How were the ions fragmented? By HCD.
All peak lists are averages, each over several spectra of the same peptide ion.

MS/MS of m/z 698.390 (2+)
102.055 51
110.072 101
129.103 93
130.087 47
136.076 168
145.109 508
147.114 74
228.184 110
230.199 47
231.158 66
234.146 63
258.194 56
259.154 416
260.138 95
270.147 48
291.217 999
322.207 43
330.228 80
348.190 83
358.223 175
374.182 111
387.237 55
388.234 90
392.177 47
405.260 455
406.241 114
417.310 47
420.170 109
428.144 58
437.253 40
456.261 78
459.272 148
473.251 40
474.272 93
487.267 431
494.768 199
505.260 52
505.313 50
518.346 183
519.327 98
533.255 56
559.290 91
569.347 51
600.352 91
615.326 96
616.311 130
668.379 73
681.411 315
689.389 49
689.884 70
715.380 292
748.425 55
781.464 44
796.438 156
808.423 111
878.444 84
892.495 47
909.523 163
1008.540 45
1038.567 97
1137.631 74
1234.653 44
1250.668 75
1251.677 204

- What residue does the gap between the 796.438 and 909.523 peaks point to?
  The observed gap, 113.085, agrees with the residue mass of leucine or isoleucine (L/I), 113.084.

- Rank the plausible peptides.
  1) [iTRAQ4plex]-NVELDYINK[iTRAQ4plex] (confident, 99%)

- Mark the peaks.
  291.217,y(1)
405.260,y(2)
518.346,y(3)
681.411,y(4)
796.438,y(5)
909.523,y(6)
1038.567,y(7)
1137.631,y(8)
259.154,b(1)
358.223,b(2)
487.267,b(3)
600.352,b(4)
715.380,b(5)
878.444,b(6)
388.234,y(2)-NH3
892.495,y(6)-NH3
231.158,a(1)
330.228,a(2)
459.272,a(3)
689.389,p-H2O++
689.884,p-NH3++
102.055,imm. E
136.076,imm. Y
145.109,cleaved tag

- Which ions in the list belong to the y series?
  y1, y2, y3, y4, y5, y6, y7 and y8.

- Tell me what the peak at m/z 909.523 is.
  The peak at m/z 909.523 belongs to y(6), i.e. the last 6 residues (LDYINK), charge 1+.